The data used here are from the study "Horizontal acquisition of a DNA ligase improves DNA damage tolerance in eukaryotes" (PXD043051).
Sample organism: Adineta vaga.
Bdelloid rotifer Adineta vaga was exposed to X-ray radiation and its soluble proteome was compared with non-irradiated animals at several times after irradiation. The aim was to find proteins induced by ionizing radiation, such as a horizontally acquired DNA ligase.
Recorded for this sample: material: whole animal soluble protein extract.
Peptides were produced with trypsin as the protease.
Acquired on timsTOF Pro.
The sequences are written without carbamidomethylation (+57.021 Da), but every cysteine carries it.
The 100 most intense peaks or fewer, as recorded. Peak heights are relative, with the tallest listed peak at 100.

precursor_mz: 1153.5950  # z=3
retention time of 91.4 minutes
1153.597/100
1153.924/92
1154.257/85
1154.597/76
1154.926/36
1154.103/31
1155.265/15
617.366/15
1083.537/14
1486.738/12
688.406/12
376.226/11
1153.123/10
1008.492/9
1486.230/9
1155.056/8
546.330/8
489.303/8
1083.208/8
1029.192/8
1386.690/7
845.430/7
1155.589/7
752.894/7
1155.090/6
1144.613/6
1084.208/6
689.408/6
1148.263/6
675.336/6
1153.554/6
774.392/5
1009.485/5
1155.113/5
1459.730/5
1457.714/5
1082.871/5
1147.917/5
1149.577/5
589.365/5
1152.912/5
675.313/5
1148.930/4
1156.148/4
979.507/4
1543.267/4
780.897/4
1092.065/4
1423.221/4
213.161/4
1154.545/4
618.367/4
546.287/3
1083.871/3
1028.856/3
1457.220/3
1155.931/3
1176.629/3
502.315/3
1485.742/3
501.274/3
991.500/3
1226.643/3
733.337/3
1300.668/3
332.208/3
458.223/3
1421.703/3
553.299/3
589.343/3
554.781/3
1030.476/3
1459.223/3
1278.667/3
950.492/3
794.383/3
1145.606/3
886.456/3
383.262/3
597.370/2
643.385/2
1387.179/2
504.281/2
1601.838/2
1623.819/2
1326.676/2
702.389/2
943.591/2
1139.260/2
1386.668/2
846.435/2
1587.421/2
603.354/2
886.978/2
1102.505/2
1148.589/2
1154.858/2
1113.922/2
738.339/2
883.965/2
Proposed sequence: VLYLGAAN[Deamidated]GTTVSHVSDIVGPEGLVYAVEFSHR (possible)
Precursor neutral mass: 3457.763 Da
Fragment annotation: precursor+++ (1153.597) | precursor+++ isotope (1153.924) | precursor+++ 2nd isotope (1154.257) | precursor+++ 3rd isotope (1154.597) | b6 (617.366) | y31+++ 2nd isotope (1083.537) | b7 (688.406) | b3 (376.226) | y8 (1008.492) | b5 (546.330) | b4 (489.303) | y31+++ isotope (1083.208) | y7 (845.430) | b12-NH3 (1144.613) | b7 isotope (689.408) | y6 (774.392) | b29++ isotope (1457.714) | y31+++ (1082.871) | precursor-NH3+++ (1147.917) | y21++ (1149.577) | y5 (675.313) | y18-NH3++ (979.507) | y14++ (780.897) | b2 (213.161) | b6 isotope (618.367) | y4 (546.287) | y31+++ 3rd isotope (1083.871) | b29++ (1457.220) | b24++ (1176.629) | y29++ (1485.742) | y27++ (1421.703) | y31++ (1623.819) | y7 isotope (846.435) | y16++ (886.978)